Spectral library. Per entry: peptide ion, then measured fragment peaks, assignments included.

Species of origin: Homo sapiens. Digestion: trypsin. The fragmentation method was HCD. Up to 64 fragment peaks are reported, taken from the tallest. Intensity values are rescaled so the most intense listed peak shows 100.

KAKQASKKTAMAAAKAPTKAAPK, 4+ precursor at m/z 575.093
<pre>
101.071, 1 = immonium Q
102.055, 5
115.087, 1
129.102, 100 = y1-18
130.087, 2 = y1-17
133.061, 2
137.117, 21
141.102, 5 = internal AP-28
147.113, 2 = y1
155.118, 5
158.965, 1
169.098, 4 = internal AP
169.134, 1
183.112, 4 = b2-17
199.108, 1 = internal PT
200.140, 9 = b2
226.156, 6 = y2-18
234.170, 1
244.166, 15 = y2
328.197, 1 = internal AKQ
356.720, 12 = y7(2+)
381.141, 1
392.239, 6 = y8(2+)
435.779, 5 = b8(2+)
469.277, 8 = internal PTKAA
491.279, 1
514.331, 2 = y5
523.305, 4
523.640, 4
529.317, 6 = b16(3+)
529.645, 2
540.313, 6
555.330, 1
562.839, 1 = y12(2+)
563.305, 4
566.335, 2
570.841, 5 = p-17(4+)
571.084, 2
587.342, 2 = b11(2+)
594.328, 1
605.329, 1
614.355, 4 = b6
615.381, 4 = y6
618.874, 4
628.362, 2 = y13(2+)
649.372, 2 = b13-18(2+)
650.363, 1
654.386, 2
658.378, 7 = b13(2+)
663.879, 2 = y14(2+)
684.891, 2 = b14-18(2+)
685.388, 8
693.898, 18 = b14(2+)
702.411, 1
712.437, 25 = y7
714.408, 7 = y15(2+)
723.757, 4 = y22(3+)
729.412, 2
742.457, 5 = b7
758.452, 2
762.427, 1
783.471, 8 = y8
784.464, 6 = b16-18(2+)
784.954, 2 = b16-17(2+)
</pre>
Confidence in the match: 99%

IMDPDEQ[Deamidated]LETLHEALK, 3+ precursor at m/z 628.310
<pre>
110.072, 3 = immonium H
124.113, 12
129.103, 7 = y1-18
130.087, 6 = y1-17
147.113, 10 = y1
169.134, 100
172.116, 3
185.093, 12 = internal DP-28
213.088, 25 = internal DP
217.138, 59 = a2
245.078, 6 = internal DE
245.132, 13 = b2
247.075, 5 = internal MD
260.197, 6 = y2
267.110, 3 = internal HE
310.104, 6
320.136, 4 = internal HEA-18
328.115, 14 = internal DPD
331.235, 11 = y3
338.147, 3 = internal HEA
342.130, 16 = internal PDE
360.160, 9 = b3
374.120, 6 = internal DEQ[Deamidated]
429.162, 3
442.267, 4 = y4-18
451.232, 7 = internal LHEA
453.163, 3
457.157, 10 = internal DPDE
460.278, 13 = y4
471.174, 14 = internal PDEQ[Deamidated]
481.241, 4 = internal ETLH
552.282, 4
556.265, 4
584.258, 6 = internal PDEQ[Deamidated]L
586.200, 9
597.340, 20 = y5
610.279, 3
632.789, 4
647.343, 5 = y11-18(2+)
656.349, 4 = y11(2+)
665.367, 4
681.322, 5
699.285, 6
710.421, 10 = y6
713.859, 3 = y12(2+)
723.371, 5
753.881, 3
761.895, 3
762.386, 20 = y13(2+)
762.887, 23 = y13(2+) isotope
794.405, 8
811.472, 22 = y7
819.901, 5 = y14(2+)
907.488, 4
922.502, 6 = y8-18
940.513, 24 = y8
1053.599, 19 = y9
1164.632, 5 = y10-18
1165.612, 4 = y10-17
1182.638, 9 = y10
1311.687, 5 = y11
1312.675, 4
1426.720, 3 = y12
1427.708, 3
</pre>
Confidence in the match: 99%